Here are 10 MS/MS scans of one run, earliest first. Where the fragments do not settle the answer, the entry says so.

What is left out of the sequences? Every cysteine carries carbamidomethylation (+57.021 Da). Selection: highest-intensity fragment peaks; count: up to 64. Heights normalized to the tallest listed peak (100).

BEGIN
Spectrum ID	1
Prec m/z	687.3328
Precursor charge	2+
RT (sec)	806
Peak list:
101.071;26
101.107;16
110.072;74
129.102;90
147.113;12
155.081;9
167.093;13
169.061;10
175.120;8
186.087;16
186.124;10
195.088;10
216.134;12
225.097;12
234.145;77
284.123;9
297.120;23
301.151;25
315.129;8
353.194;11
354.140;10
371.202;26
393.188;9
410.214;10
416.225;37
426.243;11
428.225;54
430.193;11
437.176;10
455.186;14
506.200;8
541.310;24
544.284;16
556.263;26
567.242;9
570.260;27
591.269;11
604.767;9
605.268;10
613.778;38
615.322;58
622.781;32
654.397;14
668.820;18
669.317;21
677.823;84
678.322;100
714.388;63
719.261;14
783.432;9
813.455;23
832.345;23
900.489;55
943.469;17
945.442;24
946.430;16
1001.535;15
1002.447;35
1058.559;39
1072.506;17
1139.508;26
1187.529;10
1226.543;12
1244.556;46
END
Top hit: EGQGTSVVAQGPSR via the M+1 peak
Est. probability: 90%
Ions assigned: Imm-Q at 101.07 | b2-H2O at 169.06 | y1 at 175.12 | b3-H2O at 297.12 | b3 at 315.13 | b4-H2O at 354.14 | y4 at 416.23 | b5-H2O at 455.19 | y5 at 544.28 | y6 at 615.32 | y7 at 714.39 | y8 at 813.46 | y9 at 900.49 | y10 at 1001.54 | y11 at 1058.56
Likely also present: KGDECELLGHSK, 2+, precursor 686.83. Ions: y1 at 147.11 | b2 at 186.12 | y2 at 234.15 | b3 at 301.15 | y3 at 371.20 | y4 at 428.23 | b4 at 430.19 | y5 at 541.31 | y6 at 654.40 | b6 at 719.26 | y7 at 783.43 | b7 at 832.35 | y8 at 943.47 | y9 at 1072.51 | b10 at 1139.51 | y10 at 1187.53 | b11 at 1226.54 | y11 at 1244.56

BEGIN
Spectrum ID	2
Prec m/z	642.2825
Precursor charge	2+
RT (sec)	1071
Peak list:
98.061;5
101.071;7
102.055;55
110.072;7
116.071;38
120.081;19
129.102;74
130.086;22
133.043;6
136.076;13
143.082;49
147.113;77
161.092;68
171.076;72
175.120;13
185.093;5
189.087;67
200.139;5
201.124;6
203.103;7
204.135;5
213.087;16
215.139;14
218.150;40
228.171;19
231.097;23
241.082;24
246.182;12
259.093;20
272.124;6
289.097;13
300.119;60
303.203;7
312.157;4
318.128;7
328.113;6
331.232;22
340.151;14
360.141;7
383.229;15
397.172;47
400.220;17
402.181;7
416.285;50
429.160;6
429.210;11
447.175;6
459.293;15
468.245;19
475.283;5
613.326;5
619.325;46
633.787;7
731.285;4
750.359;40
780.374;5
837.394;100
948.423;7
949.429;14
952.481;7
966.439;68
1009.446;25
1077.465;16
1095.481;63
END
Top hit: STEESMCQLAK
Est. probability: 99%
Ions assigned: Imm-Q at 101.07 | Imm-E at 102.06 | y1-H2O at 129.10 | y1-NH3 at 130.09 | Imm-C(cam) at 133.04 | y1 at 147.11 | a2 at 161.09 | b2-H2O at 171.08 | b2 at 189.09 | y2-H2O at 200.14 | y2-NH3 at 201.12 | int. TE-CO at 203.10 | int. TE-H2O at 213.09 | y2 at 218.15 | int. TE at 231.10 | int. EE-H2O at 241.08 | int. EE at 259.09 | int. CQ at 289.10 | b3-H2O at 300.12 | b3 at 318.13 | y3 at 331.23 | int. TEE at 360.14 | int. CQL at 402.18 | b4-H2O at 429.16 | b4 at 447.18 | y4 at 459.29 | y5 at 619.33 | y6 at 750.36 | y7 at 837.39 | y8-H2O at 948.42 | y8 at 966.44 | y9-H2O at 1077.47 | y9 at 1095.48

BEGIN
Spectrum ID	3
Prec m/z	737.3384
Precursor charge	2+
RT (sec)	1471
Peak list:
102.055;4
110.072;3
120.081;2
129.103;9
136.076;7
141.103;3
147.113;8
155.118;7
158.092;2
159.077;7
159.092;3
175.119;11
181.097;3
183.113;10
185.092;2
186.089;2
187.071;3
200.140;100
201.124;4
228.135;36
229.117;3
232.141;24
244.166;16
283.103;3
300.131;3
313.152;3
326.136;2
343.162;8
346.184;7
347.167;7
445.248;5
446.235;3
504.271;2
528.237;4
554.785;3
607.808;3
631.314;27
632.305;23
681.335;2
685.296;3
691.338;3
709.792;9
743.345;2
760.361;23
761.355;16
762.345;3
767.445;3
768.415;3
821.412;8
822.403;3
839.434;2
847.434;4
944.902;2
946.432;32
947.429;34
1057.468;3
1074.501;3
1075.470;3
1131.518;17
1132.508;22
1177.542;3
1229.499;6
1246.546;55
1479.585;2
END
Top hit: NIN[+0.9840]GQWEGEVNGR
Est. probability: 99%
Ions assigned: Imm-E at 102.06 | y1-NH3 at 158.09 | int. EG-CO at 159.08 | Imm-W at 159.09 | y1 at 175.12 | int. GQ at 186.09 | int. EG at 187.07 | a2 at 200.14 | int. IN[+0.9840]-CO at 201.12 | b2 at 228.14 | int. IN[+0.9840] at 229.12 | y2 at 232.14 | b3-NH3 at 326.14 | b3 at 343.16 | y3 at 346.18 | y4 at 445.25 | b5 at 528.24 | y6 at 631.31 | y7 at 760.36 | y8 at 946.43 | y8 M+1 at 947.43 | y9-NH3 at 1057.47 | y9 at 1074.50 | y10 at 1131.52 | y11 at 1246.55

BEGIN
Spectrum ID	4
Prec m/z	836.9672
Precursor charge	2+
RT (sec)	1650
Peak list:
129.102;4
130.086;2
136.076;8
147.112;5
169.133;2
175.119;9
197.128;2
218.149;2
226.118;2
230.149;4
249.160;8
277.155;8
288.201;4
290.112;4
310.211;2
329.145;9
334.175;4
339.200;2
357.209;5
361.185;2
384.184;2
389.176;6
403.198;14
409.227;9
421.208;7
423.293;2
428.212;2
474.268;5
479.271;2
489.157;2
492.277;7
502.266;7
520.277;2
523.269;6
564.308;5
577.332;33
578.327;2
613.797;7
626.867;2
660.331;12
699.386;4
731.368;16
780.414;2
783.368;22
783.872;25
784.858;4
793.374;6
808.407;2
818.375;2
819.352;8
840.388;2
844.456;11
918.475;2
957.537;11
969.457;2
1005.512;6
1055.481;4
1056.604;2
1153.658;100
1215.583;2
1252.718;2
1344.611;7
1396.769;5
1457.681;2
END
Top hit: LYGSVPVLLAHNPHR
Est. probability: 99%
Ions assigned: Imm-Y at 136.08 | int. VP-CO at 169.13 | y1 at 175.12 | int. VP at 197.13 | a2 at 249.16 | b2 at 277.16 | int. PVL at 310.21 | b3 at 334.18 | b4-H2O at 403.20 | y3 at 409.23 | b4 at 421.21 | int. PVLL at 423.29 | y8++ at 479.27 | a5 at 492.28 | b5-H2O at 502.27 | b5 at 520.28 | y4 at 523.27 | y10++ at 577.33 | y11++ at 626.87 | y5 at 660.33 | y6 at 731.37 | y7 at 844.46 | y8 at 957.54 | y9 at 1056.60 | y10 at 1153.66 | y11 at 1252.72 | y13 at 1396.77

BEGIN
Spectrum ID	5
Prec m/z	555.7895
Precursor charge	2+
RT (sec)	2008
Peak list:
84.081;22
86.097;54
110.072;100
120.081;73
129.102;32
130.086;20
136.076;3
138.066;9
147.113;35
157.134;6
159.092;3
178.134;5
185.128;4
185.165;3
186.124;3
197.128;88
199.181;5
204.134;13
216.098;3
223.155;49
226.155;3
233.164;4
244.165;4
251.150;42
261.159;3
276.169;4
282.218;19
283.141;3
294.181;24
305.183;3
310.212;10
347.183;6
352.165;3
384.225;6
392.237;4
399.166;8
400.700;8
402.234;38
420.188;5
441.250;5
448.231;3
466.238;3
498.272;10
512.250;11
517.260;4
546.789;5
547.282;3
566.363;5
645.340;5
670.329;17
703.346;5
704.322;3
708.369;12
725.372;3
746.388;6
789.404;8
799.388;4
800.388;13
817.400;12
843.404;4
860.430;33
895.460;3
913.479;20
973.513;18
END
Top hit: HLNTFGFFK
Est. probability: 99%
Ions assigned: Imm-K-NH3 at 84.08 | Imm-L/I at 86.10 | Imm-H at 110.07 | Imm-F at 120.08 | y1-H2O at 129.10 | y1-NH3 at 130.09 | y1 at 147.11 | int. NT at 216.10 | a2 at 223.16 | b2 at 251.15 | y2-H2O at 276.17 | y2 at 294.18 | b3-H2O at 347.18 | int. FGF at 352.17 | int. NTFG at 420.19 | y3 at 441.25 | b4-H2O at 448.23 | b4 at 466.24 | y4 at 498.27 | p-H2O++ at 546.79 | p-NH3++ at 547.28 | y5 at 645.34 | b6 at 670.33 | y6 at 746.39 | a7 at 789.40 | b7-H2O at 799.39 | b7 at 817.40 | y7-NH3 at 843.40 | y7 at 860.43 | y8 at 973.51

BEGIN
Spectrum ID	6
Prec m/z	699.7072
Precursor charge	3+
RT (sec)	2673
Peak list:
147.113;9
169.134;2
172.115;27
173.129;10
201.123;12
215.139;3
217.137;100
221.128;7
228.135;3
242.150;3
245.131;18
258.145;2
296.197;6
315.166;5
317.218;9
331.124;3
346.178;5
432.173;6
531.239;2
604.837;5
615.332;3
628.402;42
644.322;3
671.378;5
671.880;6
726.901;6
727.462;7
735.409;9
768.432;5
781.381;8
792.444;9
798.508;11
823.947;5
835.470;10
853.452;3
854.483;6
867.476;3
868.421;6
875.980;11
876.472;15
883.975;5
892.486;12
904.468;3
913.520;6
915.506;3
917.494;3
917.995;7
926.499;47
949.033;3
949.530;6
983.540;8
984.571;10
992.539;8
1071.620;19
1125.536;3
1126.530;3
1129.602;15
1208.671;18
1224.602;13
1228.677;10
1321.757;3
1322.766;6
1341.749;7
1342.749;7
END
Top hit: MITSQ[+0.9840]DVLHSWAVPTLGLK
Est. probability: 65%
Runners-up: MITSQDVLHSWAVPTLGLK via the M+1 peak - 30%
Either deamidation, or the instrument picked a heavier isotope.
Ions assigned for the leading candidate: y1 at 147.11 | int. IT at 215.14 | a2 at 217.14 | b2 at 245.13 | y3 at 317.22 | b3 at 346.18 | y11++ at 604.84 | y6 at 628.40 | y7 at 727.46 | y14++ at 768.43 | y8 at 798.51 | y15-H2O++ at 823.95 | y16-H2O++ at 867.48 | y16++ at 876.47 | y17-H2O++ at 918.00 | y18++ at 983.54 | y9 at 984.57 | y10 at 1071.62 | y11 at 1208.67 | y12 at 1321.76

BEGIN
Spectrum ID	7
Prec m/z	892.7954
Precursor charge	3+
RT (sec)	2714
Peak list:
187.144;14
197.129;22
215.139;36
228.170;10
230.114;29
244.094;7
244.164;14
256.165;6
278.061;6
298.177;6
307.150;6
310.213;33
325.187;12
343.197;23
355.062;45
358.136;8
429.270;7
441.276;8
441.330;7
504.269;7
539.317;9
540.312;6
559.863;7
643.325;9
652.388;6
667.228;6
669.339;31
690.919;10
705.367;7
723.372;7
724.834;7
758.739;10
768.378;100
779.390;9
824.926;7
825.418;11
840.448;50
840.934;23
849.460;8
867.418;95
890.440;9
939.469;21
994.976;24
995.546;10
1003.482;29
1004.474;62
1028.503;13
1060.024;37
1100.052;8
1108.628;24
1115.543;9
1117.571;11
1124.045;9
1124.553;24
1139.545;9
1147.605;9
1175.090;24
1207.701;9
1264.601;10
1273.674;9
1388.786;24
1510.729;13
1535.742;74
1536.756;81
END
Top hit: LTITQLENNIPSSFLHPNWASHR via the M+1 peak
Est. probability: 90%
Ions assigned: a2 at 187.14 | b2-H2O at 197.13 | b2 at 215.14 | int. TQ at 230.11 | int. EN at 244.09 | int. IPS at 298.18 | b3-H2O at 310.21 | int. NIP at 325.19 | int. ITQ at 343.20 | int. ENN at 358.14 | b4 at 429.27 | b5-H2O at 539.32 | int. PSSFLH at 669.34 | y13++ at 768.38 | y14++ at 824.93 | y7 at 867.42 | y17-NH3++ at 994.98 | y17++ at 1003.48 | y8 at 1004.47 | y18++ at 1060.02 | y19-NH3++ at 1115.54 | y9 at 1117.57 | y19++ at 1124.05 | y19++ M+1 at 1124.55 | y13 at 1535.74 | y13 M+1 at 1536.76

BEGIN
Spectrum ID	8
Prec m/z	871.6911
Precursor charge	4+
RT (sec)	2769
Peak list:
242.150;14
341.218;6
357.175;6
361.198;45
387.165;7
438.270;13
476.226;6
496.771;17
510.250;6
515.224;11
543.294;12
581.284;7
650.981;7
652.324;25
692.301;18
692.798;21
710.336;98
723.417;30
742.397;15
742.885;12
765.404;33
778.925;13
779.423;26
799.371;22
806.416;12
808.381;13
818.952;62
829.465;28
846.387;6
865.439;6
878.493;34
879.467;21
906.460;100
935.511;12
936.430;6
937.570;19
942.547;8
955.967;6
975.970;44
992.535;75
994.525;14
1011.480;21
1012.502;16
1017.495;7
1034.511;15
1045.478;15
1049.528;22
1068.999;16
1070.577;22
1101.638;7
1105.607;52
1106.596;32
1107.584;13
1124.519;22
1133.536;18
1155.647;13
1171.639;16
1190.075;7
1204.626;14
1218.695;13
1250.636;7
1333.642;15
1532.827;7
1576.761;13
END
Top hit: LMHQAALLGGLIQDAPNYGWEVAQPVPHDWR via the M+1 peak
Est. probability: 90%
Ions assigned: int. IQ at 242.15 | int. LLGG at 341.22 | int. IQD at 357.18 | y2 at 361.20 | y3 at 476.23 | b10++ at 496.77 | b4 at 510.25 | b5 at 581.28 | y16+++ at 650.98 | b6 at 652.32 | y5 at 710.34 | b7 at 765.40 | b8 at 878.49 | y7 at 906.46 | b9 at 935.51 | y16++ at 975.97 | b10 at 992.54 | y17++ at 1011.48 | y8-NH3 at 1017.50 | y8 at 1034.51 | y18++ at 1069.00 | b11 at 1105.61 | y19-NH3++ at 1124.52 | y10 at 1204.63 | b12 at 1218.70 | b15 at 1532.83 | y13 at 1576.76

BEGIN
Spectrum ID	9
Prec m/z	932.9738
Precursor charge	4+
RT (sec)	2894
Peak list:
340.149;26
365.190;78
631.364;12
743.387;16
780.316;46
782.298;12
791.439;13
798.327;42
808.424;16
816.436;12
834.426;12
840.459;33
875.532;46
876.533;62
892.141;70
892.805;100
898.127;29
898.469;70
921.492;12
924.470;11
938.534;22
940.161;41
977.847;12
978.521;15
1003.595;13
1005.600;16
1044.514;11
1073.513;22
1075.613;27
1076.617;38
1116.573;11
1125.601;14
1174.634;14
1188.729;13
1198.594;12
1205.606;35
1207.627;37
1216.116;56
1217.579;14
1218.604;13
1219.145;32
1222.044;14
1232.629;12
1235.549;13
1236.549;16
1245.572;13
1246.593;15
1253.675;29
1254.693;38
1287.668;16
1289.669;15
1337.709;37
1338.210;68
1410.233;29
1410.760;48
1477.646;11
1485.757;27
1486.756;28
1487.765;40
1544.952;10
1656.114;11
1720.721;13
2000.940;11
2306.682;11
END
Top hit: [-17.0265]-QEVENNTLGSPAASELLEHLKPTYWFSAHLHVK
Est. probability: 90%
Ions assigned: b3 at 340.15 | y12++ at 743.39 | b7-H2O at 780.32 | y7 at 791.44 | b7 at 798.33 | y23+++ at 892.14 | y8-NH3 at 921.49 | y8 at 938.53 | y25+++ at 940.16 | y26+++ at 977.85 | y19++ at 1174.63 | y21++ at 1253.68 | y10 at 1287.67 | y23++ at 1337.71 | y23++ M+1 at 1338.21 | y12 at 1485.76 | y12 M+1 at 1486.76 | y12 M+2 at 1487.77

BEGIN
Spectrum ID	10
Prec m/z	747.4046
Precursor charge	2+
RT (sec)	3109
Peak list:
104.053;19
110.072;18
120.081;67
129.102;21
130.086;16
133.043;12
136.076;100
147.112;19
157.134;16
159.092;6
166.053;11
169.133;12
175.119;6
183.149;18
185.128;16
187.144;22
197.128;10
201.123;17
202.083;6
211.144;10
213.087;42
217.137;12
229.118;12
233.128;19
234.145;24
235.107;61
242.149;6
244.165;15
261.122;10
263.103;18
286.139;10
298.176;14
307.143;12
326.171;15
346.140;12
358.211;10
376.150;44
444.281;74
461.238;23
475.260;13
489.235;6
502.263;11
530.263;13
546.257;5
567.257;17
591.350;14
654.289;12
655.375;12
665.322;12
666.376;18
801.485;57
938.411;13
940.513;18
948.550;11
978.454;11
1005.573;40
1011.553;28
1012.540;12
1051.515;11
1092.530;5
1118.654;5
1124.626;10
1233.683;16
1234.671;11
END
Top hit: YPDIGFPLFPLSK
Est. probability: 99%
Ions assigned: Imm-F at 120.08 | y1-H2O at 129.10 | y1-NH3 at 130.09 | Imm-Y at 136.08 | y1 at 147.11 | int. PL-CO at 183.15 | int. LS at 201.12 | int. PL at 211.14 | int. PD at 213.09 | int. DI at 229.12 | a2 at 233.13 | y2 at 234.15 | b2 at 261.12 | int. DIG at 286.14 | int. PLS at 298.18 | int. PDI at 326.17 | int. FPL at 358.21 | b3 at 376.15 | y4 at 444.28 | a4 at 461.24 | b4 at 489.24 | int. PDIGF at 530.26 | b5 at 546.26 | y5 at 591.35 | y7 at 801.49 | y8 at 948.55 | y9 at 1005.57 | y10 at 1118.65 | y11 at 1233.68

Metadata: The origin of the sample is Homo sapiens. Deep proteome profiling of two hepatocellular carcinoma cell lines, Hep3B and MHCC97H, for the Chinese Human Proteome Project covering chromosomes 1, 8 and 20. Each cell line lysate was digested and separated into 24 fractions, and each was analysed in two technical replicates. Sample conditions: run type: fraction series; strain: Hep3B; material: cells; health: hepatocellular carcinoma; method: Q Exactive, data-dependent LC-MS/MS; fraction: fraction 18. Method used for fragmentation: HCD.